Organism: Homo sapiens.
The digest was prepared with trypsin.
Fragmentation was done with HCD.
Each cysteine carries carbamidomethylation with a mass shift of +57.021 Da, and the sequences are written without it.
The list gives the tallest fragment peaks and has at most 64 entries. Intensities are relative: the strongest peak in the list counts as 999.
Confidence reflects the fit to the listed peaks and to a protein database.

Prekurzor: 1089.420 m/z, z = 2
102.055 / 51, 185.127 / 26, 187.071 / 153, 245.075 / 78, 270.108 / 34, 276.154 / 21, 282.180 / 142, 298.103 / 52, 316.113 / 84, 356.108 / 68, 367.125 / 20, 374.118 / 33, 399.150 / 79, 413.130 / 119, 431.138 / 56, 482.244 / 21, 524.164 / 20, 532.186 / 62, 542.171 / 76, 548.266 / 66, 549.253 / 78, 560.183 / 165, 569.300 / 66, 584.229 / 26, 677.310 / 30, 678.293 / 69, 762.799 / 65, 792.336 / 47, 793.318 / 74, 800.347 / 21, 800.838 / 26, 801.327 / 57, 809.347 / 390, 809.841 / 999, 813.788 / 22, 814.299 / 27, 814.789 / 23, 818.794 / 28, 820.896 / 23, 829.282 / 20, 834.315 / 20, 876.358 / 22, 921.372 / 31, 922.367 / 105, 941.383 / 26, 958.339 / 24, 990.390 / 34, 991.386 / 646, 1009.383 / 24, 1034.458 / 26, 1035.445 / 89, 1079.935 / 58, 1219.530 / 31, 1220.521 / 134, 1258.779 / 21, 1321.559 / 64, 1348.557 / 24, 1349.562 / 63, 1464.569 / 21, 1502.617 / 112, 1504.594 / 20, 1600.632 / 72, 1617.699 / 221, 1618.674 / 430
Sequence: EDEGEPGDEGQLEDEGSQ(+0.98)EK [likely, 70%] / EDEGEPGDEGQ(+0.98)LEDEGSQEK [unlikely, 20%]
The peaks do not settle the modification site.
Precursor neutral mass: 2176.825 Da
Matched peaks, taking the likeliest candidate: 276.154 y2; 549.253 y5; 678.293 y6; 793.318 y7; 922.367 y8; 1035.445 y9; 1220.521 y11; 1349.562 y12; 1464.569 y13; 1618.674 y15; 809.841 y15^2; 245.075 b2; 374.118 b3; 431.138 b4; 560.183 b5; 829.282 b8; 958.339 b9; 1504.594 y14-NH3; 1600.632 y15-H2O; 800.838 y15-H2O^2; 801.327 y15-NH3^2; 356.108 b3-H2O; 413.130 b4-H2O; 542.171 b5-H2O; 102.055 a1; 532.186 a5; 187.071 internal EG; 270.108 internal PGD; 298.103 internal EGE-H2O; 316.113 internal EGE; 399.150 internal EPGD; 584.229 internal PGDEGQ